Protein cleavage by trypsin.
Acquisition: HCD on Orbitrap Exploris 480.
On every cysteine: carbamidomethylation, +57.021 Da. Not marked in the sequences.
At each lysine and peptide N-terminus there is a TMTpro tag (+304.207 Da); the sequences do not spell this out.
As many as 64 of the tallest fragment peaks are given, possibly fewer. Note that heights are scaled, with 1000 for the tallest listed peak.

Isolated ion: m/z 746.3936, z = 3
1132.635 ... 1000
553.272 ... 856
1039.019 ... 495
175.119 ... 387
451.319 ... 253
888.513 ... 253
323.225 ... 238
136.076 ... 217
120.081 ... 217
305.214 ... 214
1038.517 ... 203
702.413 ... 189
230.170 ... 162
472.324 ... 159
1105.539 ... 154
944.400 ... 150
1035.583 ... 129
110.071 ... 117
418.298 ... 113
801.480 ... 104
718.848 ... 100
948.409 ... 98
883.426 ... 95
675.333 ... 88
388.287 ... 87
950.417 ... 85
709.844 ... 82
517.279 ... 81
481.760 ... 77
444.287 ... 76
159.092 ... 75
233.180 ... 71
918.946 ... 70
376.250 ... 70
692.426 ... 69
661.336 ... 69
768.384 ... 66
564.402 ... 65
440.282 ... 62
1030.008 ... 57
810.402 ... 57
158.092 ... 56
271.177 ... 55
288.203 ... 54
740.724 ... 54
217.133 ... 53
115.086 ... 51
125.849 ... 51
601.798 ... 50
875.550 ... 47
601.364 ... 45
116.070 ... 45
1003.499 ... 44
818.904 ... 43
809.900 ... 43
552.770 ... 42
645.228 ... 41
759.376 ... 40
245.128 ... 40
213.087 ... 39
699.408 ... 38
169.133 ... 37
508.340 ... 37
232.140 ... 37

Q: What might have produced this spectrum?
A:
1) RPSANCDPFSVTEALIR, confident, 99%

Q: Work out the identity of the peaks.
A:
- y1, 175.119
- y2, 288.203
- y4, 472.324
- y5, 601.364
- y6, 702.413
- y7, 801.480
- y8, 888.513
- y9, 1035.583
- y10, 1132.635
- b7, 1105.539
- b7(2+), 553.272
- b8(2+), 601.798
- b9(2+), 675.333
- b10(2+), 718.848
- b11(2+), 768.384
- b12(2+), 818.904
- b13(2+), 883.426
- b14(2+), 918.946
- y1-NH3, 158.092
- y2-NH3, 271.177
- b4-NH3, 699.408
- b10-H2O(2+), 709.844
- b11-H2O(2+), 759.376
- b12-H2O(2+), 809.900
- prec-NH3(3+), 740.724
- int. DP, 213.087
- int. PF-CO, 217.133
- int. PF, 245.128
- int. PSANCD, 645.228
- imm(F), 120.081
- intact tag, 305.214
- b12-H2O(2+) isotope, 810.402

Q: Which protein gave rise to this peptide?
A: Glutamine synthetase (GLUL, P15104), residues 341 to 357.

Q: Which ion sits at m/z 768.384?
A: What appears at m/z 768.384 is b11(2+), namely the first 11 residues (RPSANCDPFSV), charge 2+.